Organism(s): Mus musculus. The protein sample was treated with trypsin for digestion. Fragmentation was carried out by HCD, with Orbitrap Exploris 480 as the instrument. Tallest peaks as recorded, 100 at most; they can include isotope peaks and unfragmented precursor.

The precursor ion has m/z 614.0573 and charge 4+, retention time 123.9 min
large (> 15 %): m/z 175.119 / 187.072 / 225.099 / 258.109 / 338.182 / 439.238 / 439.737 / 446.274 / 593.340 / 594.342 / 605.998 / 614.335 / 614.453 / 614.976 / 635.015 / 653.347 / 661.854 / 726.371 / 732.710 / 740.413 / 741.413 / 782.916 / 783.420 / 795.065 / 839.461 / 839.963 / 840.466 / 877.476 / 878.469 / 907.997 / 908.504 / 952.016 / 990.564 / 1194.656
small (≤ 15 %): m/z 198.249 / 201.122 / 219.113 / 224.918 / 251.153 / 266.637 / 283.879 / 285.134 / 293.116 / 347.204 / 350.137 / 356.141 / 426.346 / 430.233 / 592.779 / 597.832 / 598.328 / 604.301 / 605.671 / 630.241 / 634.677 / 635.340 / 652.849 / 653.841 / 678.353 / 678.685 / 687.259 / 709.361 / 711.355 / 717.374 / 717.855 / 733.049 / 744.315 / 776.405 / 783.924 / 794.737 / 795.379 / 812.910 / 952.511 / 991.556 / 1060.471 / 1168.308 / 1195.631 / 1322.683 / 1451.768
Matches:
#1 AGEYMSHLLEQGFLHFFVTAR - 0.99
Elemental formula: C114H165N29O30S
Theoretical neutral mass: 2452.1998 Da
Precursor mass error: +0.1 ppm
Bonds covered: 17 of 20
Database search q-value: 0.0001
Protein's organism: Mus musculus
Precursor neutral mass: 2452.200 Da
Ions assigned: 175.119 y1, 187.072 int. GE, 225.099 int. SH, 251.153 int. HL, 258.109 b3, 285.134 int. HF, 293.116 int. EY, 338.182 int. SHL, 347.204 y3, 350.137 int. GEY, 356.141 int. MSH, 430.233 y7-H2O²⁺, 439.238 y7²⁺, 439.737 y7²⁺ M+1, 446.274 y4, 593.340 y5, 594.342 y5 M+1, 597.832 y10²⁺, 598.328 y10²⁺ M+1, 605.671 y15³⁺, 634.677 y16³⁺, 635.015 y16³⁺ M+1, 652.849 y11-H2O²⁺, 653.347 y11-NH3²⁺, 661.854 y11²⁺, 678.353 y17³⁺, 678.685 y17³⁺ M+1, 717.374 y12-H2O²⁺, 717.855 y12-NH3²⁺, 726.371 y12²⁺, 732.710 y18³⁺, 733.049 y18³⁺ M+1, 740.413 y6, 741.413 y6 M+1, 782.916 y13²⁺, 783.420 y13²⁺ M+1, 783.924 y13²⁺ M+2, 794.737 y20³⁺, 795.065 y20³⁺ M+1, 839.461 y14²⁺, 839.963 y14²⁺ M+1, 840.466 y14²⁺ M+2, 877.476 y7, 907.997 y15²⁺, 908.504 y15²⁺ M+1, 990.564 y8, 1194.656 y10, 1322.683 y11, 1451.768 y12